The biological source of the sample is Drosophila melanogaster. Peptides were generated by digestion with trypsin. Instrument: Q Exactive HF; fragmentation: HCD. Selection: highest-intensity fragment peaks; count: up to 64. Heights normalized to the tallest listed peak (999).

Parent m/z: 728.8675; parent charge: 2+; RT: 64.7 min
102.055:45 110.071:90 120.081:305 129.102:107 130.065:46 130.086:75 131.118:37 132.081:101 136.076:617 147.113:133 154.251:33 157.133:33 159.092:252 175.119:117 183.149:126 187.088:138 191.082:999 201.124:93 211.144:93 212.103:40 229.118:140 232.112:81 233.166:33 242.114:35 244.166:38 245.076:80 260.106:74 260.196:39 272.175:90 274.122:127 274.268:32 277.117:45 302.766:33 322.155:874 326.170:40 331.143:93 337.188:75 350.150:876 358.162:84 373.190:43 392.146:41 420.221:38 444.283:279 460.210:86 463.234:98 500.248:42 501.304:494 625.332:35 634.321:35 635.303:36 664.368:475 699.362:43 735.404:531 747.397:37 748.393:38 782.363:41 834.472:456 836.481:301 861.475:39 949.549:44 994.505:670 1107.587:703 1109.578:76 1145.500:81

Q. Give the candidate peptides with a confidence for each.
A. YWLC[Carbamidomethyl]VAYGPSIK
Probability: 99%

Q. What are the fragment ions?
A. y1 (147.11) | y2 (260.20) | y4 (444.28) | y5 (501.30) | y6 (664.37) | y7 (735.40) | y8 (834.47) | y9 (994.51) | y10 (1107.59) | b2 (350.15) | b3 (463.23) | y1-H2O (129.10) | y1-NH3 (130.09) | a2 (322.16) | SI internal (201.12) | C[Carbamidomethyl]V-CO internal (232.11) | GPS internal (242.11) | C[Carbamidomethyl]V internal (260.11) | LC[Carbamidomethyl] internal (274.12) | C[Carbamidomethyl]VA internal (331.14) | LC[Carbamidomethyl]V internal (373.19) | imm. Y (136.08) | imm. W (159.09)

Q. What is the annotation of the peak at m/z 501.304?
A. mz=501.304; ion=y5; description=the last 5 residues (GPSIK), charge 1+